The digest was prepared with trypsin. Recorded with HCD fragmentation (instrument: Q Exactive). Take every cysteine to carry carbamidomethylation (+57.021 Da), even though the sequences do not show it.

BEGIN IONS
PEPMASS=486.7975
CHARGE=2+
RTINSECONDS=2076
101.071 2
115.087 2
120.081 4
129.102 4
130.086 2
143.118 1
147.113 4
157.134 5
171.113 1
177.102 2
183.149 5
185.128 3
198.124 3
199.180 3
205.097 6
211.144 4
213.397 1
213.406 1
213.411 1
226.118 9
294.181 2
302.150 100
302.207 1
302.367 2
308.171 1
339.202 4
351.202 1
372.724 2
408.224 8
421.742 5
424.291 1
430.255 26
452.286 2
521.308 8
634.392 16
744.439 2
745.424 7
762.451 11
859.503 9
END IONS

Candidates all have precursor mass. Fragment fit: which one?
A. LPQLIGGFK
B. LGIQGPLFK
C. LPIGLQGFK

A (LPQLIGGFK). Ion matches (b and y): 12 for A, 5 for B and 7 for C.

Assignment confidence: very high
Annotated peaks: imm(Q) at 101.071, imm(F) at 120.081, y1-H2O at 129.102, y1-NH3 at 130.086, internal IG-CO at 143.118, y1 at 147.113, internal IG at 171.113, internal GF-CO at 177.102, a2 at 183.149, internal PQ-CO at 198.124, internal GF at 205.097, b2 at 211.144, internal PQ at 226.118, y2 at 294.181, b3 at 339.202, y3 at 351.202, y4 at 408.224, y8-NH3++ at 421.742, a4 at 424.291, y8++ at 430.255, b4 at 452.286, y5 at 521.308, y6 at 634.392, y7-NH3 at 745.424, y7 at 762.451, y8 at 859.503